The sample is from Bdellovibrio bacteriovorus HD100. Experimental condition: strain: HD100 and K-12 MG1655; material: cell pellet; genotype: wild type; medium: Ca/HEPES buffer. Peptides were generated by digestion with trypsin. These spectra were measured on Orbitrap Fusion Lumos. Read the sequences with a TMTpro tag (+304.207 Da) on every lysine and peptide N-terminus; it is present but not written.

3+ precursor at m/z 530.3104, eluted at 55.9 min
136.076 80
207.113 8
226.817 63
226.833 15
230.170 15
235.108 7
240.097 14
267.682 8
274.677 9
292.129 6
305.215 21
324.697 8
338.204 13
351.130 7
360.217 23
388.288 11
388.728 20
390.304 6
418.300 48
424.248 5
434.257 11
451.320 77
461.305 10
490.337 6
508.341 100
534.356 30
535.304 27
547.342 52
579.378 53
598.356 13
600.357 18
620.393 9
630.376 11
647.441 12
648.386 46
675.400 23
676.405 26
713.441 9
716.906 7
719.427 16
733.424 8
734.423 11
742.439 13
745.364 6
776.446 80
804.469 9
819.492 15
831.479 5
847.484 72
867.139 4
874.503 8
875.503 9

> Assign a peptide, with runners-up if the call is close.
1. ETLAGAYAGK [near certain]

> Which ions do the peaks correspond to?
y1: 451.320
y2: 508.341
y3: 579.378
y4: 742.439
b1: 434.257
b2: 535.304
b3: 648.386
b4: 719.427
b5: 776.446
b6: 847.484
b3-H2O: 630.376
a3: 620.393
a6: 819.492
internal AY-CO: 207.113
internal AY: 235.108
internal GAY: 292.129
imm Y: 136.076
intact tag: 305.215